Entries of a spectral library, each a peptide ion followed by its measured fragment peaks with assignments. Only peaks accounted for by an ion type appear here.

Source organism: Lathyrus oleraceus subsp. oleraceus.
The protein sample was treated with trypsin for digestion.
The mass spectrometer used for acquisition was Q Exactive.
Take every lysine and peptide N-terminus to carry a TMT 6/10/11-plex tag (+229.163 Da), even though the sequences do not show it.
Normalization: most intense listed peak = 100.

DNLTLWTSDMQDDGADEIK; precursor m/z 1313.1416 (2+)
159.092=8 = W immonium
230.170=100 = cleaved tag
244.093=7 = internal QD
288.136=4 = internal WT
345.197=76 = b1
359.120=6 = internal QDD
376.275=88 = y1
431.245=42 = a2
459.240=88 = b2
489.360=30 = y2
544.328=64 = a3
572.324=70 = b3
600.394=9 = y3-18
618.401=53 = y3
645.377=30 = a4
655.361=46 = b4-18
673.371=99 = b4
733.432=18 = y4
758.461=16 = a5
768.445=18 = b5-18
786.457=69 = b5
861.486=37 = y6
972.534=15 = b6
Confidence in the match: near certain

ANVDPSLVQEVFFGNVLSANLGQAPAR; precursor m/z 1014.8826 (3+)
120.081=19 = F immonium
141.102=3 = internal AP-28
169.097=5 = internal AP
172.072=3 = internal GN
175.119=12 = y1
183.113=3 = internal SL-18
200.139=3 = internal VQ-28
201.123=3 = internal SL
214.118=2 = internal NV
228.134=9 = internal VQ
230.113=3 = internal QE-28
230.170=13 = cleaved tag
240.098=5 = internal QE-18
247.143=3 = internal VF
258.108=19 = internal QE
267.149=5 = internal FF-28
271.141=3 = internal GNV
273.119=3 = internal SAN
273.212=3 = a1
295.144=4 = internal FF
301.207=5 = b1
319.140=5 = internal FGN
326.182=14 = y3-17
339.166=4 = internal VQE-18
343.208=20 = y3
357.176=13 = internal VQE
386.203=2 = internal LSAN
397.219=3 = y4-17
397.243=2 = b2-18
414.246=18 = y4
418.208=4 = internal FGNV
486.323=7 = a3
514.320=10 = b3
582.299=2 = y6-17
599.326=17 = y6
629.345=100 = b4
654.345=3 = internal PSLVQE
712.409=7 = y7
726.400=3 = b5
785.434=4 = a6
795.420=42 = b6-18
809.426=2 = y8-17
813.431=31 = b6
826.453=11 = y8
897.487=12 = y9
898.517=15 = a7
908.507=36 = b7-18
926.515=55 = b7
984.521=27 = y10
997.589=3 = a8
1025.583=53 = b8
1097.605=38 = y11
1153.645=5 = b9
1196.670=5 = y12
1282.686=30 = b10
1293.683=2 = y13-17
1367.742=18 = y14
1381.753=2 = b11
1514.805=7 = y15
Confidence in the match: near certain

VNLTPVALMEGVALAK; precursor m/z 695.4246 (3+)
157.097=2 = internal GV
157.133=3 = internal AL-28
169.134=11 = internal PV-28
185.128=3 = internal AL
187.071=3 = internal EG
197.128=8 = internal PV
217.137=2 = internal LM-28
228.134=2 = internal NL
230.170=22 = cleaved tag
233.095=2 = internal ME-28
245.131=2 = internal LM
261.090=8 = internal ME
268.166=15 = internal PVA
286.139=3 = internal EGV
301.244=3 = a1
318.112=9 = internal MEG
329.238=5 = b1
369.213=1 = internal TPVA
376.275=39 = y1
381.249=2 = internal PVAL
443.282=12 = b2
447.313=50 = y2
528.371=6 = a3
556.366=21 = b3
560.397=27 = y3
613.427=2 = y4-18
629.417=5 = a4
631.434=32 = y4
639.403=24 = b4-18
657.413=73 = b4
730.502=2 = y5
736.455=24 = b5-18
754.465=15 = b5
787.523=10 = y6
825.543=8 = a6
853.535=53 = b6
896.579=2 = a7
898.557=1 = y7-18
916.568=5 = y7
924.571=100 = b7
1009.666=1 = a8
1037.657=35 = b8
1168.697=2 = b9
1354.766=1 = b11
Confidence in the match: near certain